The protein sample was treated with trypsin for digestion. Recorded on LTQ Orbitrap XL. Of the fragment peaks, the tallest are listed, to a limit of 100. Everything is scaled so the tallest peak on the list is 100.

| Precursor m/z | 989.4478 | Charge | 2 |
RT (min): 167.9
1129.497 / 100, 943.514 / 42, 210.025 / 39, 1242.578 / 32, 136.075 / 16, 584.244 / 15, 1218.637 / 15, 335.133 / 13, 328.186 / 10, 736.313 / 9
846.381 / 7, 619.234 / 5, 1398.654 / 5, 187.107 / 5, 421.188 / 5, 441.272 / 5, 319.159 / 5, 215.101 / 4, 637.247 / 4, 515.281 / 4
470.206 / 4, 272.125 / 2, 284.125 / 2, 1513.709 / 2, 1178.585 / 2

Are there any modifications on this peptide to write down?
Yes. The peptide carries the following: deamidation on N5 and carbamidomethylation on C15.

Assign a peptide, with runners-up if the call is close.
DVSYN[+0.9840]GVIPADYVYC[+57.0215]NK
How sure: very likely, 95%

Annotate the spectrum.
  136.08 Imm-Y
  187.11 a2
  215.10 b2
  272.13 int N[+0.9840]GV
  284.13 b3-H2O
  421.19 y3
  584.24 y4
  619.23 b6-H2O
  637.25 b6
  736.31 b7
  846.38 y6
  1129.50 y9
  1242.58 y10
  1398.65 y12
  1513.71 y13

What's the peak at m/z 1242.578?
The ion at m/z 1242.578 is y10, corresponding to the last 10 residues (IPADYVYCNK), charge 1+.

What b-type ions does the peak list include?
b2, b6 and b7.

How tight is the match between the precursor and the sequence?
Theoretical m/z 989.4486; mass error -0.8 ppm.